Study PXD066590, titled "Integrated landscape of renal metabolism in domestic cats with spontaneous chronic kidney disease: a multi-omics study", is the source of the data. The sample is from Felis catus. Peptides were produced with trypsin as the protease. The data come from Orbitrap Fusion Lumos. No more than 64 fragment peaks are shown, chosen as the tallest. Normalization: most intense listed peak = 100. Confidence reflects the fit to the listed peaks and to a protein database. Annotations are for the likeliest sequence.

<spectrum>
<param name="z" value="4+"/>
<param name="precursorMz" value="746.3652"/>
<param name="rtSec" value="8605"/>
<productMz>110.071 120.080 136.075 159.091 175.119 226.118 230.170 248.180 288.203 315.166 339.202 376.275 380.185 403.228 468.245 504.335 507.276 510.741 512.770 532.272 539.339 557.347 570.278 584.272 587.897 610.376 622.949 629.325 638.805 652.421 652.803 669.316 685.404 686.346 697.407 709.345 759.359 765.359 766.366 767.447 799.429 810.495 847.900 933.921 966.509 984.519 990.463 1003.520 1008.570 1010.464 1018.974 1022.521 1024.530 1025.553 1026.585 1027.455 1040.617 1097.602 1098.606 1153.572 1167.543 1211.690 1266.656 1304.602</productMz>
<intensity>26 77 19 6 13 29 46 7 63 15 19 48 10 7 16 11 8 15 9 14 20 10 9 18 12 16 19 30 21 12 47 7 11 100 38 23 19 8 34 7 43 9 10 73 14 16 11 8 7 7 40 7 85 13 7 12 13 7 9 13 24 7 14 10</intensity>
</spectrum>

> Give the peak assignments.
* 175.119 = y1+ +R
* 288.203 = y2+ +L
* 403.228 = y3+ +D
* 532.272 = y4+ +E
* 629.325 = y5+ +P
* 315.166 = y5++
* 686.346 = y6+ +G
* 799.429 = y7+ +L
* 1003.520 = y9+ +GF
* 507.276 = b2+ +(+229.16)-YN
* 759.359 = b4+ +HD
* 380.185 = b4++
* 510.741 = b6++ +FN
* 1167.543 = b7+ +F
* 584.272 = b7++
* 1304.602 = b8+ +H
* 652.803 = b8++
* 709.345 = b9++ +I
* 766.366 = b10++ +N
* 847.900 = b11++ +Y
* 933.921 = b13++ +GD
* 622.949 = b13+++
* 990.463 = b14++ +L
* 1018.974 = b15++ +G
* 669.316 = y6-NH3+
* 1010.464 = b15-NH3++
* 110.071 = imm(H)
* 120.080 = imm(F)
* 136.075 = imm(Y)
* 230.170 = tag ion

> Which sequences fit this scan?
* (+229.16)-YNHDFNFHINYGDLGFLGPEDLR, 0.99
Another precursor seems to contribute: (+229.16)-DLVQDPSLLGGTISAYK(+229.16), 3+, precursor 745.76. Ions: y1+ 376.275, y2+ 539.339, b3+ 557.347, y3+ 610.376, b4+ 685.404, y4+ 697.407, y5+ 810.495, b7+ 984.519, b8+ 1097.602